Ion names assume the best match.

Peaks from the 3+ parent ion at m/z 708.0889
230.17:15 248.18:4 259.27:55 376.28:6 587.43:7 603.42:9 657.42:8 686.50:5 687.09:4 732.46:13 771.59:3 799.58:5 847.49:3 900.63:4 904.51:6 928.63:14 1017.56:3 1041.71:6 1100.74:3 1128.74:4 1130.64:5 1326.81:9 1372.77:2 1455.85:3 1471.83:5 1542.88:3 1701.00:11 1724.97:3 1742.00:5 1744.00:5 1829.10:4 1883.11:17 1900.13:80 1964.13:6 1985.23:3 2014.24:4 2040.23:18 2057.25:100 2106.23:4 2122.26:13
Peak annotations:
| m/z | ion |
|---|---|
| 376.28 | y1 |
| 603.42 | y3 |
| 732.46 | y4 |
| 847.49 | y5 |
| 587.43 | b1 |
| 686.50 | b2 |
| 799.58 | b3 |
| 928.63 | b4 |
| 1041.71 | b5 |
| 1128.74 | b6 |
| 1017.56 | y7-CH4SO |
| 1130.64 | y8-CH4SO |
| 1372.77 | y10-CH4SO |
| 1471.83 | y11-CH4SO |
| 1326.81 | b8-CH4SO |
| 1455.85 | b9-CH4SO |
| 771.59 | a3 |
| 900.63 | a4 |
| 1100.74 | a6 |
| 2122.26 | precursor |
| 230.17 | tag ion |
Sequence: [TMT6plex]-K[TMT6plex]VIELSM[Oxidation]DEARK[TMT6plex]
Chance of being right: 99%
Theoretical neutral mass: 2121.2436 Da
Matched intensity: 29%
Cleavages seen: 10 of 11
From protein: Negative regulator of genetic competence ClpC/MecB (clpC, P37571)
Position in protein: 86-97
Organism: Bacillus subtilis
Order taken from the database: A10-R11

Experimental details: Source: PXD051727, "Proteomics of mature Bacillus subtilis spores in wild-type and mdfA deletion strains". Organism of origin: Bacillus subtilis PY79. The sample: strain: PY79; material: mature spores; extract: high pH reversed-phase peptide fraction; fraction: 5. Peptides were generated by digestion with trypsin. The instrument used was Orbitrap Fusion.